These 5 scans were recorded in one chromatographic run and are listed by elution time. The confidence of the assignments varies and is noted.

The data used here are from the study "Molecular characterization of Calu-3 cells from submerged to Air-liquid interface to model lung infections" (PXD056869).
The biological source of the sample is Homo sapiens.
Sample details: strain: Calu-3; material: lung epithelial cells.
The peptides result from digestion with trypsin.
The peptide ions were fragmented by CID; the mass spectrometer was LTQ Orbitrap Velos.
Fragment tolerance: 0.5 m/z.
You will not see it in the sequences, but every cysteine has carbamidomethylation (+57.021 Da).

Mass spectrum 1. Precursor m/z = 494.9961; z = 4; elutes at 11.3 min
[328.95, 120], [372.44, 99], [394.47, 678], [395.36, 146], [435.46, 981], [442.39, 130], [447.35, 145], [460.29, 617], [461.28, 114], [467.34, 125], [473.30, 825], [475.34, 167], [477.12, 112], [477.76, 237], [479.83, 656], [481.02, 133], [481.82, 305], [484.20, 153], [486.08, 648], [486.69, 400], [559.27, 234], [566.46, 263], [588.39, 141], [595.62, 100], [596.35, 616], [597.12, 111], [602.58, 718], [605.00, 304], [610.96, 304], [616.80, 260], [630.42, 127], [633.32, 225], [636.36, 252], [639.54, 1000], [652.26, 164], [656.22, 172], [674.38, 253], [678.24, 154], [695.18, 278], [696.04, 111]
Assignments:
| m/z | ion |
|---|---|
| 435.46 | y(12)^3 |
| 602.58 | y(16)^3 |
| 394.47 | y(7)^2 |
| 460.29 | y(4) |
| 566.46 | y(10)^2 |
| 674.38 | b(6) |
| 559.27 | b(5) |
| 588.39 | y(5) |
| 461.28 | y(4) M+1 |
Top candidate: ATEKEN[Deamidated]GDKSEAQKPSEK
Confidence: probable
Other possibilities: ATEKENGDKSEAQKPSEK picked at isotope +1 (outside chance)
Precursor error: +11.0 ppm
Cleavages seen: 7 of 17

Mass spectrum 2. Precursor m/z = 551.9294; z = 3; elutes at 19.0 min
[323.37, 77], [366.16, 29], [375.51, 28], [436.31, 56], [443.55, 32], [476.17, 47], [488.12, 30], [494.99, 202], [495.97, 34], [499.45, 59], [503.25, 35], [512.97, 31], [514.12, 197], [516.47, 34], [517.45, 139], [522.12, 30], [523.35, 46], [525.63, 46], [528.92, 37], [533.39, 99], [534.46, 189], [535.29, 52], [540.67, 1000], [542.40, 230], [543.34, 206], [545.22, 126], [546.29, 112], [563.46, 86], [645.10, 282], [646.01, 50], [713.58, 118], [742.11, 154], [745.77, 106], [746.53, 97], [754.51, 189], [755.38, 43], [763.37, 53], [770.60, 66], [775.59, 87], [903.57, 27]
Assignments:
| m/z | ion |
|---|---|
| 645.10 | y(10)^2 |
| 494.99 | y(12)^3 |
| 754.51 | b(13)^2 |
| 742.11 | y(12)^2 |
| 713.58 | y(11)^2 |
| 745.77 | b(13)-17^2 or b(13)-18^2 |
| 563.46 | y(9)^2 |
| 323.37 | y(5)^2 |
| 770.60 | y(13)^2 |
| 512.97 | y(8)^2 |
| 366.16 | b(4) |
Top candidate: NGGHYTYSENRVEK
Confidence: secure
Precursor error: +7.3 ppm
Cleavages seen: 8 of 13

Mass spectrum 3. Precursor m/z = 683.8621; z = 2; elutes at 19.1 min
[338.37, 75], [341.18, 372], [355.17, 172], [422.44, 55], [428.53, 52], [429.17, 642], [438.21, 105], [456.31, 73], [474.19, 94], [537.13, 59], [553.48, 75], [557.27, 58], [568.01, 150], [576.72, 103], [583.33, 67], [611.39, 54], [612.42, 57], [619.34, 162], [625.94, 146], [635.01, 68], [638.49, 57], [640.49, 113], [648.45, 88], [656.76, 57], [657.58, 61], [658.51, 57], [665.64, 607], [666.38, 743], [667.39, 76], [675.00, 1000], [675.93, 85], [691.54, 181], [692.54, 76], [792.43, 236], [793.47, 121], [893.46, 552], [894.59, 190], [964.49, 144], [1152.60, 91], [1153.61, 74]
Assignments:
| m/z | ion |
|---|---|
| 675.00 | precursor-18^2 |
| 893.46 | y(9) |
| 792.43 | y(8) |
| 894.59 | y(9) M+1 |
| 691.54 | y(7) |
| 568.01 | y(12)-18^2 |
| 964.49 | y(10) |
| 793.47 | y(8) M+1 |
| 438.21 | y(9)-18^2 |
| 576.72 | y(12)^2 |
| 474.19 | b(5) |
| 1152.60 | y(12) |
| 692.54 | y(7) M+1 |
| 1153.61 | y(12) M+1 |
| 456.31 | b(5)-18 |
| 557.27 | b(6)-18 |
Top candidate: LTSTATTPTATSSK
Confidence: probable
Precursor error: +8.0 ppm
Cleavages seen: 5 of 13

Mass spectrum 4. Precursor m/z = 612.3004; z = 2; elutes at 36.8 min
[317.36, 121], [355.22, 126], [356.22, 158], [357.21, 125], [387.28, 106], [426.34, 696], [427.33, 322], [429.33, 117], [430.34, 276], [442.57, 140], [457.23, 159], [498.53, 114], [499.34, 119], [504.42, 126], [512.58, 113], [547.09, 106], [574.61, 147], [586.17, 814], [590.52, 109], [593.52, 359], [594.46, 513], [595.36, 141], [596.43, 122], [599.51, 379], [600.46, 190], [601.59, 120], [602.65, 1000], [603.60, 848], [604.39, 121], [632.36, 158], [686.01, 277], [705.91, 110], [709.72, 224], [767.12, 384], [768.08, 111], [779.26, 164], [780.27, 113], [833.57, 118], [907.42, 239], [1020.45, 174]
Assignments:
| m/z | ion |
|---|---|
| 907.42 | b(7) |
| 1020.45 | b(8) |
| 779.26 | b(6) |
| 632.36 | b(5) |
| 317.36 | y(3) |
| 387.28 | b(3) |
Top candidate: RDDNMFQIGK
Confidence: favoured

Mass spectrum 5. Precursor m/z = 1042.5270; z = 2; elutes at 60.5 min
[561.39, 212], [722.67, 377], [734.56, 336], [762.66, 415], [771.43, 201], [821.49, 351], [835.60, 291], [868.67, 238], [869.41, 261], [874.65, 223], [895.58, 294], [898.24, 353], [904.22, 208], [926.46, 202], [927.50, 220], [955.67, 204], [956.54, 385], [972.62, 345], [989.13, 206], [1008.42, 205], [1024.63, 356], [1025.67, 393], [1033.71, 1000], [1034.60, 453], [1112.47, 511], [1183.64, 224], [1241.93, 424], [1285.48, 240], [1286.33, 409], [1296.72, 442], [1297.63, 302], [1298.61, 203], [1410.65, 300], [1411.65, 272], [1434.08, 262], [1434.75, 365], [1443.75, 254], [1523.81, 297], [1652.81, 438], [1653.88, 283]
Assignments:
| m/z | ion |
|---|---|
| 1033.71 | precursor-18^2 |
| 1112.47 | b(9) |
| 1296.72 | b(11) |
| 1652.81 | b(14) |
| 762.66 | b(13)^2 |
| 722.67 | y(13)^2 |
| 972.62 | y(9) |
| 1297.63 | b(11) M+1 |
| 1410.65 | b(12) |
| 1523.81 | b(13) |
| 1653.88 | b(14) M+1 |
| 1411.65 | b(12) M+1 |
| 1443.75 | y(13) |
| 1183.64 | b(10) |
| 561.39 | y(5) |
| 955.67 | y(9)-17 |
| 771.43 | y(7)-17 |
Top candidate: YTNFDAERDALNIETAIK
Confidence: probable
Precursor error: +8.3 ppm
Cleavages seen: 7 of 17